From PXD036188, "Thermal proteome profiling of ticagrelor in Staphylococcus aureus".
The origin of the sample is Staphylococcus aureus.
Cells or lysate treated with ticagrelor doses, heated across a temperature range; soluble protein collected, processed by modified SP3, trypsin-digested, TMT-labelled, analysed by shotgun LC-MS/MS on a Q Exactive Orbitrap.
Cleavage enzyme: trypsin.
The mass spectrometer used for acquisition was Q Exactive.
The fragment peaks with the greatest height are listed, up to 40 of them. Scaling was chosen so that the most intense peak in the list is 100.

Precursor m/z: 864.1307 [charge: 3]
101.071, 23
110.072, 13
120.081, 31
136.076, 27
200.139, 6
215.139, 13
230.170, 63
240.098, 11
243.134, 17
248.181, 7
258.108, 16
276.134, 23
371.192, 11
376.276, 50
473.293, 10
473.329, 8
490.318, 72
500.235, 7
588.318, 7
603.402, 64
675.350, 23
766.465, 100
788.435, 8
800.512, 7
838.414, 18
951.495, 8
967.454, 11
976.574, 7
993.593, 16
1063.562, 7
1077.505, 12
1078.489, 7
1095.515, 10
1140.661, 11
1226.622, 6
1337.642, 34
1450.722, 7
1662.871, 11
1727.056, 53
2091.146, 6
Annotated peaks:
- 376.276: y1
- 490.318: y2
- 603.402: y3
- 766.465: y4
- 993.593: y6
- 1140.661: y7
- 2091.146: y13
- 243.134: b2
- 371.192: b3
- 500.235: b4
- 1337.642: b9
- 1450.722: b10
- 473.293: y2-NH3
- 976.574: y6-NH3
- 215.139: a2
- 240.098: internal EQ-H2O
- 258.108: internal EQ
- 276.134: internal FQ
- 588.318: internal K[TMT6plex]DD
- 675.350: internal SK[TMT6plex]DD
- 101.071: imm(Q)
- 120.081: imm(F)
- 136.076: imm(Y)
- 230.170: whole tag
Hits:
1. LEQEYSK[TMT6plex]DDIFQVYLNK[TMT6plex] [secure]
Modified residues: a TMT 6/10/11-plex tag on K7 and a TMT 6/10/11-plex tag on K17; Theoretical neutral mass: 2589.3732 Da; Mass error: -1.1 ppm; Intensity explained: 77%; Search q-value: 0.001; Residues whose order the peaks leave open: L1-E2, Y5-D9, Q12-V13